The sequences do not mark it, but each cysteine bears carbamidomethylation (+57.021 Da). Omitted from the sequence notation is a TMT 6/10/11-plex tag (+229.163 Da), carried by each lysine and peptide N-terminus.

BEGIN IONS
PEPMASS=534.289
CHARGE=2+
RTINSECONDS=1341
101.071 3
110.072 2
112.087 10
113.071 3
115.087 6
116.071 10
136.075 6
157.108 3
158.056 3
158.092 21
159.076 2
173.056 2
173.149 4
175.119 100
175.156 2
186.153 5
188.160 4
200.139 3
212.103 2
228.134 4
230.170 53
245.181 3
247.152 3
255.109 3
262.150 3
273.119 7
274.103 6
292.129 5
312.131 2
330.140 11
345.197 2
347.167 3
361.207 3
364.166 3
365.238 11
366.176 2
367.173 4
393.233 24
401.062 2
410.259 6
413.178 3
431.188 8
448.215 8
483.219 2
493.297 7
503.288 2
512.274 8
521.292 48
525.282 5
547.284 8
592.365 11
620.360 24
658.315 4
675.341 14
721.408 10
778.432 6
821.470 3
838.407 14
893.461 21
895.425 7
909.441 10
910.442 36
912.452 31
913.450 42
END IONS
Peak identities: 101.07 is Imm-Q, 112.09 is Imm-R-NH3, 136.08 is Imm-Y, 157.11 is y1-H2O, 158.09 is y1-NH3, 159.08 is int(TG), 173.06 is int(GD), 175.12 is y1, 200.14 is int(QV-CO), 228.13 is int(QV), 230.17 is whole tag, 273.12 is y2-NH3, 274.10 is int(TGD), 330.14 is y3-NH3, 347.17 is y3, 365.24 is a1, 393.23 is b1, 431.19 is y4-NH3, 448.22 is y4, 493.30 is a2, 521.29 is b2, 525.28 is parent-H2O++, 547.28 is y5, 592.37 is a3, 620.36 is b3, 658.32 is y6-NH3, 675.34 is y6, 721.41 is b4, 778.43 is b5, 893.46 is b6
Ranked matches:
  YQVTGDR, 0.99
PTMs: only the fixed ones
Monoisotopic mass: 1066.5610 Da
Intensity explained: 65%
Bond coverage: 6 of 6
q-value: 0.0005
Precursor neutral mass: 1066.563 Da

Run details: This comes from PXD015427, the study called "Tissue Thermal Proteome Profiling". Organism(s): Rattus norvegicus. The proteins had been digested by trypsin. Instrument used: Q Exactive. Fragmentation used: HCD.